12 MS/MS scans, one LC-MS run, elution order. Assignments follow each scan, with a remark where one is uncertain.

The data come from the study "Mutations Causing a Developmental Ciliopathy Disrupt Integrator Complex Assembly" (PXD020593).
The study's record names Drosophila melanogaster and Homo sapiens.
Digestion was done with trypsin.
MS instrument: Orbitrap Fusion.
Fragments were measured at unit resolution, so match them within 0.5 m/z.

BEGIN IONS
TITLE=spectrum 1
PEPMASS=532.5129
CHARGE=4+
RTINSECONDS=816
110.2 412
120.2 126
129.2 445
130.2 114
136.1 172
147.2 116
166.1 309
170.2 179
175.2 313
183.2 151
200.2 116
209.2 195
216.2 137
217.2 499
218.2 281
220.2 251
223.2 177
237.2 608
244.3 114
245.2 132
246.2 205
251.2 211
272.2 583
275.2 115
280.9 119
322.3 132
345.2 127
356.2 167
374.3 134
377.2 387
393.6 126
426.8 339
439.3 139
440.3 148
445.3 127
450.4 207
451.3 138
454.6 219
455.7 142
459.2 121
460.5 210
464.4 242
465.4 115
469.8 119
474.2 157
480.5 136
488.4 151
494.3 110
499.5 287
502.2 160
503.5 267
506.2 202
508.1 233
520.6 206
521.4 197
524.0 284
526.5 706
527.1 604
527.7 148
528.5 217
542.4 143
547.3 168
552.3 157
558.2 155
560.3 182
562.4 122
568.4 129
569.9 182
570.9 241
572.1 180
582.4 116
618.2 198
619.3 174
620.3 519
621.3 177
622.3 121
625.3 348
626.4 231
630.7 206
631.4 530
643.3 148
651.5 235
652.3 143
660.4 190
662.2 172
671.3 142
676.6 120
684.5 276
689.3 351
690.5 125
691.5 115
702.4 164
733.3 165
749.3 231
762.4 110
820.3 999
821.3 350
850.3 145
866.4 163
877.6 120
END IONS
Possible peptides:
  VHHLALHAFHNTENEAMR	99%
Intensity explained: 21%; Source protein: Ctr9, isoform A (Ctr9, Q7K0X3); Species: Drosophila melanogaster
Peaks accounted for: [(110.2, "H immonium"), (120.2, "F immonium"), (175.2, "y1"), (209.2, "a2"), (237.2, "b2"), (356.2, "b3-18"), (374.3, "b3"), (377.2, "y3"), (426.8, "b11^3"), (506.2, "y4"), (558.2, "b5"), (582.4, "b10^2"), (620.3, "y5"), (621.3, "y5 M+1"), (660.4, "y11^2"), (671.3, "b6"), (749.3, "y6"), (850.3, "y7"), (877.6, "y15^2")]

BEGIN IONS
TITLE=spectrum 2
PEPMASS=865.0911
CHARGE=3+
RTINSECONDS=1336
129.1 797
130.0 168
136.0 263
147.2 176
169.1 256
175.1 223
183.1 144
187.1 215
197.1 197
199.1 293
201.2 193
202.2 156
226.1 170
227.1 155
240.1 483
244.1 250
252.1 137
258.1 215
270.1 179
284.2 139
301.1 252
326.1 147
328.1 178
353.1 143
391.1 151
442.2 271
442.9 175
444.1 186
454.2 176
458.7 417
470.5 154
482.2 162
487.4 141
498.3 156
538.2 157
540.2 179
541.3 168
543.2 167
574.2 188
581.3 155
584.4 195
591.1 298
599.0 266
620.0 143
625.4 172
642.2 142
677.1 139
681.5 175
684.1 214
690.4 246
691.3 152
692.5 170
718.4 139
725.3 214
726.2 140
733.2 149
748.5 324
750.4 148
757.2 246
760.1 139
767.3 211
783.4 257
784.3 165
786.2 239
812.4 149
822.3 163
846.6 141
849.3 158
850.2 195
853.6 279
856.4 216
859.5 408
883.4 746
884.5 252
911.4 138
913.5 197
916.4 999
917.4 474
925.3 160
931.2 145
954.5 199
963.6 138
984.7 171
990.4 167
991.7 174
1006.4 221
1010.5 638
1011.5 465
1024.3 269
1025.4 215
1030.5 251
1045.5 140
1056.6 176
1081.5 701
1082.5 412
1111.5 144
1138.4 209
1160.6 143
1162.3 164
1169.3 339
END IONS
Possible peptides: none found

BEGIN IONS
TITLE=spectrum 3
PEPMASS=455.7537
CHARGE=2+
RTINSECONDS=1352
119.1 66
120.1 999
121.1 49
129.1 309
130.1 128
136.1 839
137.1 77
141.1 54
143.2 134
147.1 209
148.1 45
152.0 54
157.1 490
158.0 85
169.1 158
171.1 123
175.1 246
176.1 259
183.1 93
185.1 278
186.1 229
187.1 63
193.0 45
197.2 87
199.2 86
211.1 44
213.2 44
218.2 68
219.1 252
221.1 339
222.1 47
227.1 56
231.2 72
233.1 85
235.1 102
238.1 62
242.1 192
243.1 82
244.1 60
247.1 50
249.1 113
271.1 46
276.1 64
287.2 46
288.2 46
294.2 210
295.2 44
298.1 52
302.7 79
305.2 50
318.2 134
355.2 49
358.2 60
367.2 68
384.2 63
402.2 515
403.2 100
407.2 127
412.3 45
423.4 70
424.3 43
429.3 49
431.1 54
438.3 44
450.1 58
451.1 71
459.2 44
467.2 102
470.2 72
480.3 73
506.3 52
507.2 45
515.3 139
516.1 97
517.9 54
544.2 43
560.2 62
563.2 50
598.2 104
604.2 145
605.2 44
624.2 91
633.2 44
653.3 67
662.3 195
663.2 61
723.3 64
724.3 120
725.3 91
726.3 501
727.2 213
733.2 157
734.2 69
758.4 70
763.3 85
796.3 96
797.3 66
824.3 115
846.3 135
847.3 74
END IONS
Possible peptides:
  FTFLPSAK	95%
Intensity explained: 19%; Source protein: GST-containing FLYWCH zinc-finger protein (gfzf, Q6NP69); Species: Drosophila melanogaster
Peaks accounted for: [(129.1, "y1-18"), (147.1, "y1"), (218.2, "y2"), (221.1, "a2"), (231.2, "b2-18"), (249.1, "b2"), (287.2, "y3-18"), (305.2, "y3"), (384.2, "y4-18"), (402.2, "y4"), (403.2, "y4 M+1"), (515.3, "y5"), (662.3, "y6"), (663.2, "y6 M+1"), (763.3, "y7")]

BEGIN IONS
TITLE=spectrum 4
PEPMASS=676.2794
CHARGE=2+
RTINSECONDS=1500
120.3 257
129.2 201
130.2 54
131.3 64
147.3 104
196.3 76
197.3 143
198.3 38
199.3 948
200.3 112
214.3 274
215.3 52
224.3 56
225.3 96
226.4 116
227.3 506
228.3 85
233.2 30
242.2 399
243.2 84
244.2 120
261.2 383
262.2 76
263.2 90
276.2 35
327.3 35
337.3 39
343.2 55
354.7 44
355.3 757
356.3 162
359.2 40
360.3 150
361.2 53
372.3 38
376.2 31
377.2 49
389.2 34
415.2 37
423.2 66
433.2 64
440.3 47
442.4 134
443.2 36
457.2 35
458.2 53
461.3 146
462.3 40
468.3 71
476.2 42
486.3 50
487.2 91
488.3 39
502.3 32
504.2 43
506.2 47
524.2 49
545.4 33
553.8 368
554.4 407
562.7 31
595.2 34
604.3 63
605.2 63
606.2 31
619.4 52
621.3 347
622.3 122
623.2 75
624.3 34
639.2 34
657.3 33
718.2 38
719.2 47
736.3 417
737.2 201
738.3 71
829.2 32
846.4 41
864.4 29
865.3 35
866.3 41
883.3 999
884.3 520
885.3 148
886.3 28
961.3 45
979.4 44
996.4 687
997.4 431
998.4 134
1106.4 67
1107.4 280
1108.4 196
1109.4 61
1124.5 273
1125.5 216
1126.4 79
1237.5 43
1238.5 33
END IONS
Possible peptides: not identified

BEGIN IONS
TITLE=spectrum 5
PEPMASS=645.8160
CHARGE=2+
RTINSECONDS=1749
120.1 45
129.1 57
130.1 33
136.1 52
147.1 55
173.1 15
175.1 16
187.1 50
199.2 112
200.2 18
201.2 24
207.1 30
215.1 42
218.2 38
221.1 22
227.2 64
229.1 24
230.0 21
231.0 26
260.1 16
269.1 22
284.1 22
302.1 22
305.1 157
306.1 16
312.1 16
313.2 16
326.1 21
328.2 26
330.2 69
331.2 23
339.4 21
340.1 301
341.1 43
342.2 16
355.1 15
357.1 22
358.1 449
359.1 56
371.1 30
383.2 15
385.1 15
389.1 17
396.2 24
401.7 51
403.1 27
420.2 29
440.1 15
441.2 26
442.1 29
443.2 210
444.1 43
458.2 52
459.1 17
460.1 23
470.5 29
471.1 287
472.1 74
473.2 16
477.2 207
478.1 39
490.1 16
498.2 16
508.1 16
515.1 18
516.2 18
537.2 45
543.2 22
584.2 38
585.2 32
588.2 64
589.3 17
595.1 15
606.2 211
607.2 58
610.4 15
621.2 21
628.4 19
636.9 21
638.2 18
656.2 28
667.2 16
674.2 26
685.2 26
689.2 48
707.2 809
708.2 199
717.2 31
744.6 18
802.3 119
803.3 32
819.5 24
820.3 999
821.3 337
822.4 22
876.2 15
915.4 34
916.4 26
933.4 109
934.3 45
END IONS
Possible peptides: no peptide assigned

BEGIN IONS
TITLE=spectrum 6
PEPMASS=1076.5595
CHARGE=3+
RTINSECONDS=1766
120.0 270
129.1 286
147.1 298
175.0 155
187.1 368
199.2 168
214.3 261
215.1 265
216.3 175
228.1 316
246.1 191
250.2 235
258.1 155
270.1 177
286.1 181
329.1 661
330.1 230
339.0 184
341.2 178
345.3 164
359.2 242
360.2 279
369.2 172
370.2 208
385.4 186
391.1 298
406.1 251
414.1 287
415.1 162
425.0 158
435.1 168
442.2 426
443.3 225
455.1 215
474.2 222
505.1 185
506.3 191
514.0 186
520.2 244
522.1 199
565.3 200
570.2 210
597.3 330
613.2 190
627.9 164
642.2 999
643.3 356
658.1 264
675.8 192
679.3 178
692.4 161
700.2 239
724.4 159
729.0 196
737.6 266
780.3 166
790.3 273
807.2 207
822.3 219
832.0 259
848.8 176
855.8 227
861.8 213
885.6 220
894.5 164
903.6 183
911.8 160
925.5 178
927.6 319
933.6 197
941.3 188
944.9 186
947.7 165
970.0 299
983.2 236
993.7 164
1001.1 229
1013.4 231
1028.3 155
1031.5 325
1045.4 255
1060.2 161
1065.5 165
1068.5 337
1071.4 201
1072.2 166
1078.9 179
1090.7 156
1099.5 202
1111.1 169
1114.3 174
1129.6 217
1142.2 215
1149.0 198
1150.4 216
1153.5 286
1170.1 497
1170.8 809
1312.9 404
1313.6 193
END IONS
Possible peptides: none found

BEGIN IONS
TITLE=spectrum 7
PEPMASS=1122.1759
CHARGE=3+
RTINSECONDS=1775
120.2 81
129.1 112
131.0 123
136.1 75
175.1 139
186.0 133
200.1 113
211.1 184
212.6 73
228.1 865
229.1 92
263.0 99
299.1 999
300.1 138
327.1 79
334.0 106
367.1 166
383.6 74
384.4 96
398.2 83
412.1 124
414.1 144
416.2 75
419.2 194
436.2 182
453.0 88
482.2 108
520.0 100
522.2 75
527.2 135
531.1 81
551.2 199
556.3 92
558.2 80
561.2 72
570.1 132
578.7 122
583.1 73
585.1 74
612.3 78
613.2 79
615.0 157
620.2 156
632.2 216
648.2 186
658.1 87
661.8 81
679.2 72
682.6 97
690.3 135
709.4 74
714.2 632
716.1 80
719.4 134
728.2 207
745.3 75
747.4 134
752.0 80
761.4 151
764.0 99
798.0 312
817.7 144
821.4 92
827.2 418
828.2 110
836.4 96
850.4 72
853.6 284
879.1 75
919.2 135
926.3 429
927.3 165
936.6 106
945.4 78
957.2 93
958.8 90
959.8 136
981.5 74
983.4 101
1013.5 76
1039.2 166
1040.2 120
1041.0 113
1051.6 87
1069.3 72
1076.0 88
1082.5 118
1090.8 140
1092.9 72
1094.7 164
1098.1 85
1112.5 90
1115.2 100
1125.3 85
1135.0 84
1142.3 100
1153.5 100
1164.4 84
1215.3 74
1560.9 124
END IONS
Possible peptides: unassigned

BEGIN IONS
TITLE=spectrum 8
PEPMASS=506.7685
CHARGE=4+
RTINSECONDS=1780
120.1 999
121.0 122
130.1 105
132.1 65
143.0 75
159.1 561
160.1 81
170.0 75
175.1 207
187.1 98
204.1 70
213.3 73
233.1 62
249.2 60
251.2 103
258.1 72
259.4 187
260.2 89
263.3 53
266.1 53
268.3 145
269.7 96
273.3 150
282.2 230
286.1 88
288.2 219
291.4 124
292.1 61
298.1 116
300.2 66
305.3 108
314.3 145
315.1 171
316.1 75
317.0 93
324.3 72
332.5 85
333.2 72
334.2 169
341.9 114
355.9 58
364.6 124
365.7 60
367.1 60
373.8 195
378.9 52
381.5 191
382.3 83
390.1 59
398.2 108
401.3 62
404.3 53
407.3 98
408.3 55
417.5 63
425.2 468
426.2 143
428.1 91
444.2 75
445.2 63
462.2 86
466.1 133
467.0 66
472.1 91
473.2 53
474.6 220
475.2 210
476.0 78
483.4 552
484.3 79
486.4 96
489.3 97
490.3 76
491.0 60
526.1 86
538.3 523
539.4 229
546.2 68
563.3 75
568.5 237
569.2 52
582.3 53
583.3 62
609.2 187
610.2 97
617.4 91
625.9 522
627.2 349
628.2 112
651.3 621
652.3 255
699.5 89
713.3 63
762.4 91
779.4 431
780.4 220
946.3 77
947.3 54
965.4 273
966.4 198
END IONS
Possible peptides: unassigned

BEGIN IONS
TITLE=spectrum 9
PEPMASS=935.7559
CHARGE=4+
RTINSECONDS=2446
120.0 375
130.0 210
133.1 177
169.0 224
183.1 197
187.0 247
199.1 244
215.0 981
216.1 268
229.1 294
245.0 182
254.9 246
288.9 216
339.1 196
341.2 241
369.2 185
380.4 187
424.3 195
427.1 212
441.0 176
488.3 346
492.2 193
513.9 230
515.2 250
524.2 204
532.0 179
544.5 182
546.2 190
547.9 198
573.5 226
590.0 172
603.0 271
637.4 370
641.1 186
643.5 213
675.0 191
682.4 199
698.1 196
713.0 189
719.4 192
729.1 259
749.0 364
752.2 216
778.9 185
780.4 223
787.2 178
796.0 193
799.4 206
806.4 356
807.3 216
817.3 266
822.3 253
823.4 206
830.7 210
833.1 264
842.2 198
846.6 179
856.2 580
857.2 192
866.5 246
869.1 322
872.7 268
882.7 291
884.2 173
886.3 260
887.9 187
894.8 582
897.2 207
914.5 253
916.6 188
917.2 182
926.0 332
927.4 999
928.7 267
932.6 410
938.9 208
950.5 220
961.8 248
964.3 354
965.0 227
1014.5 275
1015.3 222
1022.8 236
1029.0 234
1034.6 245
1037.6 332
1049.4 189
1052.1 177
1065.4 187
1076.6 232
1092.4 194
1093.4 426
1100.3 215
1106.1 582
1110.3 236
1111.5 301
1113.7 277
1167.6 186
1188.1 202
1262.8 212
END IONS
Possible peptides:
  GSQAGASTVFPSLPKPPSVLQAAANGTIQFTLDSLLR	45%
Peaks accounted for: [(120.0, "F immonium"), (254.9, "b3-18"), (488.3, "y4"), (603.0, "y5"), (817.3, "y7"), (964.3, "y8"), (1092.4, "y9")]

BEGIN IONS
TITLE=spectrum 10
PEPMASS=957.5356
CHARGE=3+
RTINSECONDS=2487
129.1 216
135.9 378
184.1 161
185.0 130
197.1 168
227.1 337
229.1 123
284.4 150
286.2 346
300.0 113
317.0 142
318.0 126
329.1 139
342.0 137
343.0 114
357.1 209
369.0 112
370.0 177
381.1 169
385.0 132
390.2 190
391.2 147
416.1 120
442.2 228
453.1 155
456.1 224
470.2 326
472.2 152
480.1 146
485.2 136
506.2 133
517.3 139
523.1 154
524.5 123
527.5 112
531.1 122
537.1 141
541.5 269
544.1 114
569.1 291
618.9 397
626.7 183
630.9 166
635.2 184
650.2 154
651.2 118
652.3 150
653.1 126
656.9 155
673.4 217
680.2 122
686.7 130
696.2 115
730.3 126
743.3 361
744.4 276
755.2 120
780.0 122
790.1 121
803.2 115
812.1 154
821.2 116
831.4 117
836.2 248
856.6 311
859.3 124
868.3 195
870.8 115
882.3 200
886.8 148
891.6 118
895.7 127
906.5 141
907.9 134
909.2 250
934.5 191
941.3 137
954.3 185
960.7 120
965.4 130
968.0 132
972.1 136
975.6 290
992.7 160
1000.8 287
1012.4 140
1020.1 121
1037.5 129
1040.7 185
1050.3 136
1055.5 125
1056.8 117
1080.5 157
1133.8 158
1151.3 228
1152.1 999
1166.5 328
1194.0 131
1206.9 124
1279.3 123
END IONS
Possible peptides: unknown

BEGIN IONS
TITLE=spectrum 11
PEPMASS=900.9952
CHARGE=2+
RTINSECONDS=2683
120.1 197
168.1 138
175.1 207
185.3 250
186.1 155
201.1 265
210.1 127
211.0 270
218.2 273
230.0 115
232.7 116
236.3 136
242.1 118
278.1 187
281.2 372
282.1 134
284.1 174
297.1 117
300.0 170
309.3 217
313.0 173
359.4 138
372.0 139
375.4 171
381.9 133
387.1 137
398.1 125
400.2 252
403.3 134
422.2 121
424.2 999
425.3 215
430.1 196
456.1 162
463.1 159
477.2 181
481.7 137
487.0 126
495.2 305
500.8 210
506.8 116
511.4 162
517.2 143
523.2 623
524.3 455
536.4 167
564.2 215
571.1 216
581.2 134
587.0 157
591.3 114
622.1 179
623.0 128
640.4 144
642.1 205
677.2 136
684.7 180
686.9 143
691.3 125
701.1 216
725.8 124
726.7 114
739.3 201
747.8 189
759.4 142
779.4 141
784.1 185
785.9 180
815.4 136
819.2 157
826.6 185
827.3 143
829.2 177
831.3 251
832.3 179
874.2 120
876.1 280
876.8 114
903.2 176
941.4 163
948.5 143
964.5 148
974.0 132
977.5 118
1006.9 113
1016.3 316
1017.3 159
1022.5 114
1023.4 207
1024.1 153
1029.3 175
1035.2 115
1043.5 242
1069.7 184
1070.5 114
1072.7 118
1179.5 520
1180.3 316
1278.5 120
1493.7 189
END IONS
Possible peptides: not identified

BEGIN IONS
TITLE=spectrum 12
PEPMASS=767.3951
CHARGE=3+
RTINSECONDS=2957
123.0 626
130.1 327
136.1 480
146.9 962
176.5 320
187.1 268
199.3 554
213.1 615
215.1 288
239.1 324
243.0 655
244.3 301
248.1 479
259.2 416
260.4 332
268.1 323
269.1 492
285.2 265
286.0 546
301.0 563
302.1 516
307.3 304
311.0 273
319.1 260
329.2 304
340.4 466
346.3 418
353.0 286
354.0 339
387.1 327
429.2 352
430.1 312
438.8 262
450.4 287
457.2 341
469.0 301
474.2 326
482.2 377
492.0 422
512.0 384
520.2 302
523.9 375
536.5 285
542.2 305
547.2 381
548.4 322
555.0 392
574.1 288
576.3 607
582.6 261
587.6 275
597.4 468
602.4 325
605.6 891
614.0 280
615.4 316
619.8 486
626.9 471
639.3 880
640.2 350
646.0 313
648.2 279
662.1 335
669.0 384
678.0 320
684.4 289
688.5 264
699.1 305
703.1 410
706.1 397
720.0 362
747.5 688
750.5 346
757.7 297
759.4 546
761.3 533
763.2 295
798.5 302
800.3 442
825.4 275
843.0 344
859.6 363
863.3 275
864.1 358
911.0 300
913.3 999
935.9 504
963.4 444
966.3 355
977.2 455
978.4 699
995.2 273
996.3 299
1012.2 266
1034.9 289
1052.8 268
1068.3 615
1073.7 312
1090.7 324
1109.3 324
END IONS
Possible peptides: unassigned